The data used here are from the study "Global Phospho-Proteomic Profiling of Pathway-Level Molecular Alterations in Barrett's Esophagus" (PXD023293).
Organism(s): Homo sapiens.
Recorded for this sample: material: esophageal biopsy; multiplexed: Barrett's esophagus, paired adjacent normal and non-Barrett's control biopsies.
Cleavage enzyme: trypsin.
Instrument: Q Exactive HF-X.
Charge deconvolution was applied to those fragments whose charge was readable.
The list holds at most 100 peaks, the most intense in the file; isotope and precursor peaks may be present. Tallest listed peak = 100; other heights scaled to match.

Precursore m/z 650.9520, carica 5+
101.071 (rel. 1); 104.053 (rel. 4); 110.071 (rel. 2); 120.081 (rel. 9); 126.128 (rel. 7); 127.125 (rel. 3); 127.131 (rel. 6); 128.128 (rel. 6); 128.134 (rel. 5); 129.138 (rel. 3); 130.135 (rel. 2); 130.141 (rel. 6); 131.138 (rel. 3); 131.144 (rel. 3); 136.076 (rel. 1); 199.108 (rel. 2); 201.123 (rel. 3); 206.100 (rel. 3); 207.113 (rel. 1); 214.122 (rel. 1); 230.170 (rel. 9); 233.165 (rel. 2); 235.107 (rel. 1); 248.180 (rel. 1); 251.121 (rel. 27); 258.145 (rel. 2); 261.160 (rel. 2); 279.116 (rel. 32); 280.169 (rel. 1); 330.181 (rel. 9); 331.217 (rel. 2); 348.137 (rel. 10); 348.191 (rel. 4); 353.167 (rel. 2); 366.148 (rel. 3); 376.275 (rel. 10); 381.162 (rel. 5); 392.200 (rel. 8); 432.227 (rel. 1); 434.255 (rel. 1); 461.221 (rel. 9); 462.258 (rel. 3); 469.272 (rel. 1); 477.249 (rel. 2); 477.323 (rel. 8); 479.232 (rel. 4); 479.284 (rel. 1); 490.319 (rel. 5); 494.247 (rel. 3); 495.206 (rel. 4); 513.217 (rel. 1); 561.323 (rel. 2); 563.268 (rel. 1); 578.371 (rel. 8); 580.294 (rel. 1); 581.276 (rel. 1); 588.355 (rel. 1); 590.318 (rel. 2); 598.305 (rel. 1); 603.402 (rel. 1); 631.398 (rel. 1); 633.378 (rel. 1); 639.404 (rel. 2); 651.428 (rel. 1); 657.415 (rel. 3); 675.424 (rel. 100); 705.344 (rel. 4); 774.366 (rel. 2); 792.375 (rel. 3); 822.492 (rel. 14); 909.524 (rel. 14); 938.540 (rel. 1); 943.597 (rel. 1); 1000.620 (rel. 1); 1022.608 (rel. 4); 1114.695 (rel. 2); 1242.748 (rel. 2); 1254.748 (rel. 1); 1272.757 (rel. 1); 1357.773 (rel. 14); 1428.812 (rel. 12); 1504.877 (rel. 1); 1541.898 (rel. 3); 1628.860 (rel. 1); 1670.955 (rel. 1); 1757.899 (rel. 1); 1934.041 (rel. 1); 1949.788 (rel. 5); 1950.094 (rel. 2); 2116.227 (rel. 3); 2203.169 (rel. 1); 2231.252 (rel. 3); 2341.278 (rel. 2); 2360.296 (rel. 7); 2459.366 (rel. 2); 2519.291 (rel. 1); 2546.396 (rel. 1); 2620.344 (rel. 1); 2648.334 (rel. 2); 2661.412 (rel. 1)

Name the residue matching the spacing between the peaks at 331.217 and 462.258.
Between the peaks lies a gap of 131.041, matching methionine (M), for which the residue mass is 131.040.

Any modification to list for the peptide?
Yep: a TMT 6/10/11-plex tag on the N-terminus, a TMT 6/10/11-plex tag on K10, a TMT 6/10/11-plex tag on K12 and a TMT 6/10/11-plex tag on K19.

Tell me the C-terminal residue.
K, lysine.

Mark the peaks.
376.28 y1, 490.32 y2, 603.40 y3, 2116.23 y11, 2231.25 y12, 2360.30 y13, 2459.37 y14, 2546.40 y15, 2661.41 y16, 331.22 b1, 462.26 b2, 590.32 b3, 705.34 b4, 792.38 b5, 2519.29 b15, 2648.33 b16, 774.37 b5-H2O, 2620.34 a16, 101.07 imm. Q, 104.05 imm. M, 120.08 imm. F, 136.08 imm. Y, 230.17 intact tag, 126.13 reporter ion, 127.13 reporter ion, 127.13 reporter ion, 128.13 reporter ion, 128.13 reporter ion, 129.14 reporter ion, 130.14 reporter ion, 130.14 reporter ion, 131.14 reporter ion, 131.14 reporter ion

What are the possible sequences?
[TMT6plex]-TMQDSVEDFK[TMT6plex]TK[TMT6plex]YEEEINK[TMT6plex]
Estimated probability: 0.99

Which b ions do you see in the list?
b1, b2, b3, b4, b5, b15 and b16.

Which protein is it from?
Keratin, type II cytoskeletal 4 (KRT4, P19013), residues 215 to 233.

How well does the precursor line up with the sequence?
Expected m/z 650.9523; deviation -0.4 ppm.